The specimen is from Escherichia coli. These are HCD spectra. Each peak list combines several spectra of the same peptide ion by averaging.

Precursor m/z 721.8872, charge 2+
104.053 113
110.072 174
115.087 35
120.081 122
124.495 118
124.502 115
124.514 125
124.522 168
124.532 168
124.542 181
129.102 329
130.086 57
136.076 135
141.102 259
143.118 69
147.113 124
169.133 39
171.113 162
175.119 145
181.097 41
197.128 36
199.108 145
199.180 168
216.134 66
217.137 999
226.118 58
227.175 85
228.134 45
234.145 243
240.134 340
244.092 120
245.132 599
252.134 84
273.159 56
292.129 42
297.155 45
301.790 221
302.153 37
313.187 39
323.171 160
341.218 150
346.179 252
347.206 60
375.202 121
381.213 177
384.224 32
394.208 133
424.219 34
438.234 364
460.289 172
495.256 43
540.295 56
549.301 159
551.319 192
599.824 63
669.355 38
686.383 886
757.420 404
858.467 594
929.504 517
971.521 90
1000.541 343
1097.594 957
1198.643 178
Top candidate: MITPAATAPELTAR
Estimated confidence: 99%
Chemical formula: C62H107N17O20S
Intensity explained: 56%
Source protein: Leu/Ile/Val-binding protein (livJ, P0AD96)
Position in protein: 119-132
Species: Escherichia coli
Assigned peaks: immonium M 104.053 | int(TP-28) 171.113 | y1 175.119 | int(TP-18) 181.097 | int(TP) 199.108 | a2 217.137 | int(PAA) 240.134 | b2 245.132 | b3 346.179 | y3 347.206 | y4 460.289 | y11-18^2 540.295 | y11^2 549.301 | y12^2 599.824 | y6-17 669.355 | y6 686.383 | y8 858.467 | y9 929.504 | y10 1000.541 | y11 1097.594 | y12 1198.643